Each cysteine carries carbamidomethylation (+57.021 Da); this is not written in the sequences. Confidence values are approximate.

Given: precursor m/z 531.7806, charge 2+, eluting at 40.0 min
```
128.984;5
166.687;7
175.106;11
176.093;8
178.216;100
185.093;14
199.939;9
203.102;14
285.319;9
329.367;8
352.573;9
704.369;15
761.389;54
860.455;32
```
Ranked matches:
1. TTVGSAEK[GG]R	probable
Elemental formula: C42H75N15O17; Error: +0.1 ppm; Order taken from the database: S5-R9
Peaks accounted for:
m/z 175.11: a2
m/z 185.09: b2-H2O
m/z 203.10: b2
m/z 704.37: y5
m/z 761.39: y6
m/z 860.46: y7

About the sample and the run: Source organism: Homo sapiens. Sample conditions: strain: HEK293T; material: cells; genotype: mysterin RING finger and RZ finger mutant (H4014N/H4509A) overexpression; extract: K-ε-GG ubiquitin remnant peptide enrichment. Digested with trypsin. Mass spectrometer Orbitrap Fusion Lumos, fragmentation HCD.